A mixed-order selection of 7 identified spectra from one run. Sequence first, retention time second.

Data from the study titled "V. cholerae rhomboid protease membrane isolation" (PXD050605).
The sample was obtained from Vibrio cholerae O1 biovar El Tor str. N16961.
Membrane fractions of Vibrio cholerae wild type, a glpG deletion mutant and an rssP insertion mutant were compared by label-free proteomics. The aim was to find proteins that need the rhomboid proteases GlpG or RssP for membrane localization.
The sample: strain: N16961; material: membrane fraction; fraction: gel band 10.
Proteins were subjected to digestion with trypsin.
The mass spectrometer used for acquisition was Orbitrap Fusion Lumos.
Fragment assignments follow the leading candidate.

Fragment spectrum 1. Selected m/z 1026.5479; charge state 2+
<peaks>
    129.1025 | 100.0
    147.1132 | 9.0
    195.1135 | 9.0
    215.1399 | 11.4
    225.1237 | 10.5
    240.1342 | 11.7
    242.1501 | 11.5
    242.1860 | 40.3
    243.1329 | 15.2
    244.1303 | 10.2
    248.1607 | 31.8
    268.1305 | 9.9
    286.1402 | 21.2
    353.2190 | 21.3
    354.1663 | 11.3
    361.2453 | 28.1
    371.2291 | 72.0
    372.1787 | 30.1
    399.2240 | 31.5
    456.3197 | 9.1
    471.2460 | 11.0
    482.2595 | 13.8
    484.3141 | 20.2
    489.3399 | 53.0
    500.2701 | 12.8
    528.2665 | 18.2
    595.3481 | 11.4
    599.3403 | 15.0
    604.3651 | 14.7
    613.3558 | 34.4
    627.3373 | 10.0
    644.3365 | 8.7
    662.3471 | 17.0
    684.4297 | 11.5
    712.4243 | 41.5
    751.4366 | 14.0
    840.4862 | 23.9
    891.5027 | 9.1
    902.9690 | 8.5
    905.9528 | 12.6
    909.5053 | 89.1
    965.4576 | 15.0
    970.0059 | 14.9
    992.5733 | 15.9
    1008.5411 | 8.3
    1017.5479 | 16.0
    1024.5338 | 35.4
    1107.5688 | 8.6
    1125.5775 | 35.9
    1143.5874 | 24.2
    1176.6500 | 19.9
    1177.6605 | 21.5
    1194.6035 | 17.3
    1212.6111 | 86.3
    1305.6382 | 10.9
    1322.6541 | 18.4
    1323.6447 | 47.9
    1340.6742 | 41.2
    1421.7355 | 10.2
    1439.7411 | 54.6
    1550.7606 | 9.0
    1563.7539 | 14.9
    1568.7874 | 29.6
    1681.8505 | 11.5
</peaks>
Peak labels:
- y1 +K, 147.1132
- y2 +T, 248.1607
- y3 +L, 361.2453
- y4 +K, 489.3399
- y5 +D, 604.3651
- y6 +F, 751.4366
- y8 +GT, 909.5053
- y9 +D, 1024.5338
- y10 +T, 1125.5775
- y11 +S, 1212.6111
- y12 +Q, 1340.6742
- y13 +V, 1439.7411
- y14 +E, 1568.7874
- y15 +L, 1681.8505
- y16++ +E, 905.9528
- y17++ +K, 970.0059
- b2 +LK, 242.1860
- b3 +E, 371.2291
- b4 +L, 484.3141
- b5 +E, 613.3558
- b6 +V, 712.4243
- b7 +Q, 840.4862
- b10 +STD, 1143.5874
- b14, 1563.7539
- b16++ +KL, 902.9690
- y1-H2O, 129.1025
- y8-H2O, 891.5027
- y10-H2O, 1107.5688
- y11-H2O, 1194.6035
- y12-H2O, 1322.6541
- y12-NH3, 1323.6447
- y13-H2O, 1421.7355
- y14-H2O, 1550.7606
- b3-H2O, 353.2190
- b5-H2O, 595.3481
- a4, 456.3197
- a6, 684.4297
- prec-H2O++, 1017.5479
- internal LT, 215.1399
- internal EL-H2O, 225.1237
- internal EL, 243.1329
- internal DK, 244.1303
- internal ELE-H2O, 354.1663
- internal ELE, 372.1787
- internal ELEV, 471.2460
- internal KELE, 500.2701
Proposed sequence: LKELEVQSTDGTFDKLTK
Est. probability: 0.99
Retention time: 19.1 min

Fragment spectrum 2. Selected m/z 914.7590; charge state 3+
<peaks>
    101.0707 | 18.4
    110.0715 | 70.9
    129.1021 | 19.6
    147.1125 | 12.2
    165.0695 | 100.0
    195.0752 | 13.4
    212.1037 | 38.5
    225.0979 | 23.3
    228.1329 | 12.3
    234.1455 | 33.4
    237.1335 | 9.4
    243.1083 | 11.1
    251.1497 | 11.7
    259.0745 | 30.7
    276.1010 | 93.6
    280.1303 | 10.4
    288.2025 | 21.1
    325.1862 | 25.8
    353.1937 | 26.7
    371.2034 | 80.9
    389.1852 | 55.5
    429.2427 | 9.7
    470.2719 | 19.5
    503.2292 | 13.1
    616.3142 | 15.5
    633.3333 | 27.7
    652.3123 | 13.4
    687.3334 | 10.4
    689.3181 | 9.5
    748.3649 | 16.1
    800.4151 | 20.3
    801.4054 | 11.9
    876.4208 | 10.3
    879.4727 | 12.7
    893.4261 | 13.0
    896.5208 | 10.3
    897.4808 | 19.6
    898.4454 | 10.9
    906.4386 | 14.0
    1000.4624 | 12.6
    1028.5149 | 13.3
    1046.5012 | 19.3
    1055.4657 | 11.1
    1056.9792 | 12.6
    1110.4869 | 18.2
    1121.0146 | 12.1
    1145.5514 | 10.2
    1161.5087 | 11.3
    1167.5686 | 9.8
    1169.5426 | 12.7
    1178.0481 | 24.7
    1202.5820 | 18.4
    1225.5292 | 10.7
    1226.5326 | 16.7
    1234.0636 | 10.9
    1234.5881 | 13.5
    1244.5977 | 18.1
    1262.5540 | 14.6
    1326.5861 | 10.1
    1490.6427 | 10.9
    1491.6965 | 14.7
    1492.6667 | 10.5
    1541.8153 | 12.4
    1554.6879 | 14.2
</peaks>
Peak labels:
- y1 +K, 147.1125
- y2 +S, 234.1455
- y3 +H, 371.2034
- y4 +V, 470.2719
- y5 +Y, 633.3333
- y6 +D, 748.3649
- y7 +Q, 876.4208
- y9 +SM[Oxidation], 1110.4869
- y10 +D, 1225.5292
- y11 +T, 1326.5861
- y13 +DL, 1554.6879
- b2 +M[Oxidation]Q, 276.1010
- b3 +I, 389.1852
- b4 +N, 503.2292
- b5 +I, 616.3142
- b7 +QG, 801.4054
- b11++, 652.3123
- b18++, 1055.4657
- y1-H2O, 129.1021
- y3-H2O, 353.1937
- b2-CH4SO, 212.1037
- b2-NH3, 259.0745
- b3-CH4SO, 325.1862
- prec-CH4SO+++, 893.4261
- internal HS, 225.0979
- internal IN, 228.1329
- internal VH, 237.1335
- internal HI, 251.1497
- Imm-Q, 101.0707
- Imm-H, 110.0715
Proposed sequence: M[Oxidation]QINIQGHHIDLTDSM[Oxidation]QDYVHSK
Est. probability: 0.99
Retention time: 18.8 min

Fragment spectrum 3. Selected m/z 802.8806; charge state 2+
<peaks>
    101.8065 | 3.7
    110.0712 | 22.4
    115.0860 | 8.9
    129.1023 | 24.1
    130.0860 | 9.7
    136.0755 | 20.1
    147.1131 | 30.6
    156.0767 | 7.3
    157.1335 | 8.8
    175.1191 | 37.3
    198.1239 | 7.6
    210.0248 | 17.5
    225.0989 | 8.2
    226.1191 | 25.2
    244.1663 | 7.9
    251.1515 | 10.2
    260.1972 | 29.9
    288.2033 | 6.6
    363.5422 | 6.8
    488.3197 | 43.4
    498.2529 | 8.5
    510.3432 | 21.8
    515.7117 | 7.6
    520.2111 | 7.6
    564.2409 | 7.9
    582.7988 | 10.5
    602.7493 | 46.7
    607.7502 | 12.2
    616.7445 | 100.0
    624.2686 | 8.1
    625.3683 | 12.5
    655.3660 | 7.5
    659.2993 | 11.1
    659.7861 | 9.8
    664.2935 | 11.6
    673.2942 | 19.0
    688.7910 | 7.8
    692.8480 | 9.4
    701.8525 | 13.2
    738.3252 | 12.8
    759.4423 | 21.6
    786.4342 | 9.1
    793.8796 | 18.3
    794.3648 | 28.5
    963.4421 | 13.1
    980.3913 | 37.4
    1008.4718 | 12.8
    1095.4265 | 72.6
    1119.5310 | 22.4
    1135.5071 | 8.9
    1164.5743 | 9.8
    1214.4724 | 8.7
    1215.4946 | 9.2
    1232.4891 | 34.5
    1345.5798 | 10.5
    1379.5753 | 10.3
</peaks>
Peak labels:
- y1 +K, 147.1131
- y2 +I, 260.1972
- y4 +HI, 510.3432
- y5 +D, 625.3683
- y11++, 701.8525
- b8, 980.3913
- b9 +D, 1095.4265
- b10 +H, 1232.4891
- b10++, 616.7445
- b11 +I, 1345.5798
- b11++, 673.2942
- y1-H2O, 129.1023
- y1-NH3, 130.0860
- y11-H2O++, 692.8480
- b10-H2O, 1214.4724
- prec-H2O++, 793.8796
- prec-NH3++, 794.3648
- internal HI, 251.1515
- internal YEDR, 564.2409
- Imm-H, 110.0712
- Imm-Y, 136.0755
Proposed sequence: SDYEDRVDDHIIK
Est. probability: 0.99
Retention time: 14.9 min

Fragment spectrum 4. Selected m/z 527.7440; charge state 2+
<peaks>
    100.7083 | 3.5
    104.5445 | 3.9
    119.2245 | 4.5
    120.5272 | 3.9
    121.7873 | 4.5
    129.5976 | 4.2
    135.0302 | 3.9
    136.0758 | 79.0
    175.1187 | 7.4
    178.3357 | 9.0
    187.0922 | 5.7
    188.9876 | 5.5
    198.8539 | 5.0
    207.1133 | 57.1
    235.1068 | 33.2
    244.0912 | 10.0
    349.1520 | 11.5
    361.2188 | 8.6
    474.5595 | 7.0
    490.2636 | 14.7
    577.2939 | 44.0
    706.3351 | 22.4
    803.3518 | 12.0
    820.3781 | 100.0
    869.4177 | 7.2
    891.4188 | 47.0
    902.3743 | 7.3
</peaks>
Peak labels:
- y1 +R, 175.1187
- y3 +VS, 361.2188
- y4 +E, 490.2636
- y5 +S, 577.2939
- y6 +E, 706.3351
- y7 +N, 820.3781
- y8 +A, 891.4188
- b2 +YA, 235.1068
- b3 +N, 349.1520
- y7-NH3, 803.3518
- a2, 207.1133
- internal NE, 244.0912
- Imm-Y, 136.0758
Proposed sequence: YANESEVSR
Est. probability: 0.99
Retention time: 11.9 min

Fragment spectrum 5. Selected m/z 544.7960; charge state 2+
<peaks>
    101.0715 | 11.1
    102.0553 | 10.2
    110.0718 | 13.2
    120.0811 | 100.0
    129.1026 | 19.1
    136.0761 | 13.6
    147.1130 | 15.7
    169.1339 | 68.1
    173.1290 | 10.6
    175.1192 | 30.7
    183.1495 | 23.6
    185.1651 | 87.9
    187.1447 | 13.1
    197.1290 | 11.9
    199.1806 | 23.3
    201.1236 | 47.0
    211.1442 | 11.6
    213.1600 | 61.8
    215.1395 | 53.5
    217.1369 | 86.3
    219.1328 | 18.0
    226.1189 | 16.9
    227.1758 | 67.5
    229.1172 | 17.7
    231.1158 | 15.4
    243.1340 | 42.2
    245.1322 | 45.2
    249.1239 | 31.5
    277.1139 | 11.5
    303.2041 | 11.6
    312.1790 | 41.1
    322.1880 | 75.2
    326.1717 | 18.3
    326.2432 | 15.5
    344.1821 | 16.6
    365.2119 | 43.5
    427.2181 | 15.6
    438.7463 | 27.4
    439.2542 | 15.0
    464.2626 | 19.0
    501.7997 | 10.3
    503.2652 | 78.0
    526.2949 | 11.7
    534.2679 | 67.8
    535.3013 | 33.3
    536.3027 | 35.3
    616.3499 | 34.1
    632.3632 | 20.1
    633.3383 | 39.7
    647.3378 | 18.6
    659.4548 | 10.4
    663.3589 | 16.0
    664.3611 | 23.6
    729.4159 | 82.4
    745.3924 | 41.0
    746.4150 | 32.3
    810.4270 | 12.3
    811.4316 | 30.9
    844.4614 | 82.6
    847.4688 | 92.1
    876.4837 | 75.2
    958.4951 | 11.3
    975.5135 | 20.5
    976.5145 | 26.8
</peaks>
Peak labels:
- y1 +K, 147.1130
- y4 +PQM, 503.2652
- y5 +L, 616.3499
- y6 +E, 745.3924
- y7 +V, 844.4614
- b2 +LM, 245.1322
- b7, 811.4316
- y1-H2O, 129.1026
- a2, 217.1369
- Imm-Q, 101.0715
- Imm-E, 102.0553
Proposed sequence: LMVELPQMK
Est. probability: 0.99
Retention time: 21.7 min

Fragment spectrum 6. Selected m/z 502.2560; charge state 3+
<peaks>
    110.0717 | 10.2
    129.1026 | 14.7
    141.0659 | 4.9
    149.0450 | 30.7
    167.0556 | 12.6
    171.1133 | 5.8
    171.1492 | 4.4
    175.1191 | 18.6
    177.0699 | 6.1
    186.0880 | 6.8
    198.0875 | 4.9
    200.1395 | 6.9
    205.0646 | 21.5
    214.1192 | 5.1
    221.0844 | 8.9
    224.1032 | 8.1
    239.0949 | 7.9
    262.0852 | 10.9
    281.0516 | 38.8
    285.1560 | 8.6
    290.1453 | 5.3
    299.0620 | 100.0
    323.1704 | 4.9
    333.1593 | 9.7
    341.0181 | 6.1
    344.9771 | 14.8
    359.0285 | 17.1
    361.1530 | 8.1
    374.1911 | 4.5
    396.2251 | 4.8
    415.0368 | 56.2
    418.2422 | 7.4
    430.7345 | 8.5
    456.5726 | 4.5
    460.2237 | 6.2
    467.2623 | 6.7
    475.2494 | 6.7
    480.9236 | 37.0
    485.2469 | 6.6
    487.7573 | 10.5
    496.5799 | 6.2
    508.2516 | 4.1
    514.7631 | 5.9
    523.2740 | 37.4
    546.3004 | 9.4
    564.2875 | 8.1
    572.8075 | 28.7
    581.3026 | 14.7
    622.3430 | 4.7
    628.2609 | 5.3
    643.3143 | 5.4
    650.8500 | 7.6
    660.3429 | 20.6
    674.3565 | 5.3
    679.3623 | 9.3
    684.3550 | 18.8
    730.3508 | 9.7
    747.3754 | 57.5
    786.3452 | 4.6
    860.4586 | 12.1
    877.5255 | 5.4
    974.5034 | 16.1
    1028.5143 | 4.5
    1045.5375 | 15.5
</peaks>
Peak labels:
- y1 +R, 175.1191
- y2 +D, 290.1453
- y3 +K, 418.2422
- y4 +Q, 546.3004
- y5 +N, 660.3429
- y6 +S, 747.3754
- y6++, 374.1911
- y7 +I, 860.4586
- y7++, 430.7345
- y8 +N, 974.5034
- y8++, 487.7573
- y9 +A, 1045.5375
- y9++, 523.2740
- y10++ +V, 572.8075
- y11++ +V, 622.3430
- y12++ +G, 650.8500
- y13++ +G, 679.3623
- b2 +M[Oxidation]G, 205.0646
- b3 +G, 262.0852
- b4 +V, 361.1530
- b5 +V, 460.2237
- y5-NH3, 643.3143
- y6-NH3, 730.3508
- y9-NH3, 1028.5143
- y9-NH3++, 514.7631
- b2-CH4SO, 141.0659
- b3-CH4SO, 198.0875
- b5-CH4SO, 396.2251
- b6-CH4SO, 467.2623
- b7-CH4SO, 581.3026
- a2, 177.0699
- a4, 333.1593
- prec-CH4SO+++, 480.9236
- prec-NH3+++, 496.5799
- internal VA, 171.1133
- internal AN, 186.0880
- internal GGV, 214.1192
- internal VAN, 285.1560
Proposed sequence: M[Oxidation]GGVVANISNQKDR
Est. probability: 0.99
Retention time: 14.0 min

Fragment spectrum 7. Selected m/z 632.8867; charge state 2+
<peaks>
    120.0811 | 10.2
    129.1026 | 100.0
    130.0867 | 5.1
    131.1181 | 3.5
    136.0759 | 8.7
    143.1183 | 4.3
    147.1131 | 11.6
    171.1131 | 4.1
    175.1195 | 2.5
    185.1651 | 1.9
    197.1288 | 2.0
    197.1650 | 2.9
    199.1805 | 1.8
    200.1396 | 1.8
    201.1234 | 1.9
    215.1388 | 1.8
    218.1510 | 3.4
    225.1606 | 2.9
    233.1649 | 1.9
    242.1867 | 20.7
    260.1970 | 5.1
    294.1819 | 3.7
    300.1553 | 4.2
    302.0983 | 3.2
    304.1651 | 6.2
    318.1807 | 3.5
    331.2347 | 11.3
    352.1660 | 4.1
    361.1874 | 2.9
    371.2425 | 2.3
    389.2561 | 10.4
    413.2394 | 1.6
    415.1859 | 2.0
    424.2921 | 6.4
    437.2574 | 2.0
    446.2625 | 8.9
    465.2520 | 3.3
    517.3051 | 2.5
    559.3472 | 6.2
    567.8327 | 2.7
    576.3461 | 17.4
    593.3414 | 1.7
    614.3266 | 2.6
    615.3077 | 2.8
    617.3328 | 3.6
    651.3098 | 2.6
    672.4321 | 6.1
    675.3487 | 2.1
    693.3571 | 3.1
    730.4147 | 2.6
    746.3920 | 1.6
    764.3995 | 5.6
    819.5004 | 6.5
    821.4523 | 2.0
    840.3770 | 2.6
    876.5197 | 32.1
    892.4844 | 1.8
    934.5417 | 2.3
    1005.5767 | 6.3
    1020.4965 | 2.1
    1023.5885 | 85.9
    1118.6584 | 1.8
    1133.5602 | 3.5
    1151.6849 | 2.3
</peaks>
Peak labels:
- y1 +K, 147.1131
- y2 +L, 260.1970
- y3 +A, 331.2347
- y4 +D, 446.2625
- y5 +L, 559.3472
- y6 +L, 672.4321
- y8 +GF, 876.5197
- y9 +F, 1023.5885
- y10 +K, 1151.6849
- y10++, 576.3461
- b2 +LK, 242.1867
- b3 +F, 389.2561
- b5 +GF, 593.3414
- b8 +LLD, 934.5417
- b9 +A, 1005.5767
- b10 +L, 1118.6584
- y1-H2O, 129.1026
- y1-NH3, 130.0867
- y10-NH3++, 567.8327
- b2-NH3, 225.1606
- b3-H2O, 371.2425
- internal LDA, 300.1553
- internal GFL, 318.1807
- internal FGF, 352.1660
- internal LLDA, 413.2394
- internal FGFL, 465.2520
- Imm-F, 120.0811
Proposed sequence: LKFGFLLDALK
Est. probability: 0.99
Retention time: 23.7 min